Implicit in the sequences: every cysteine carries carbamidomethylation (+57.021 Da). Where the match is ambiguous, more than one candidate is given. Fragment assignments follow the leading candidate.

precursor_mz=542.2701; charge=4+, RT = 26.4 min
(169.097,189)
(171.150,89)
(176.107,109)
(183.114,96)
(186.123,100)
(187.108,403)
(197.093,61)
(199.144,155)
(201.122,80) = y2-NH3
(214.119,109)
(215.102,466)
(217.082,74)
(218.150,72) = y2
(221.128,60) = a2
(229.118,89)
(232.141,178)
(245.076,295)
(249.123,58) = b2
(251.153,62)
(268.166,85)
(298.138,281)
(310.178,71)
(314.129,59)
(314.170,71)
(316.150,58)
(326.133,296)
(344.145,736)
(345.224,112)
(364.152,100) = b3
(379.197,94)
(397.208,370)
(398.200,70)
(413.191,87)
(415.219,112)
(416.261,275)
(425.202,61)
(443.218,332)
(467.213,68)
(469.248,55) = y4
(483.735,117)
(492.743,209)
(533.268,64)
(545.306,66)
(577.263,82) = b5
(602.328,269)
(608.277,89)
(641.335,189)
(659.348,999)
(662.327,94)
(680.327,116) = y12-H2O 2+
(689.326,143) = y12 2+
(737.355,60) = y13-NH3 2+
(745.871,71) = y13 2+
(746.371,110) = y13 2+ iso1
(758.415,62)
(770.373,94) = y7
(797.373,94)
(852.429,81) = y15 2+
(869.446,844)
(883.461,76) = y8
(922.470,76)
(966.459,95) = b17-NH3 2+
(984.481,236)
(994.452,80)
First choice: FTDVNVIENNHISDVNHAK, fairly high, 90%
Modifications: none
Elemental formula: C93H144N28O32
Share of listed intensity explained: 13%
Bond coverage: 10 of 18
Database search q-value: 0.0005
Order not fixed by the main ion series: F1-T2, E8-H11, S13-V15, N16-H17, A18-K19

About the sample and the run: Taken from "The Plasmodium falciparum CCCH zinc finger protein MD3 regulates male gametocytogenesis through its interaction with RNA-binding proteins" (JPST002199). Sample conditions: organism: Plasmodium falciparum. Digested with trypsin. Fragmentation technique: HCD.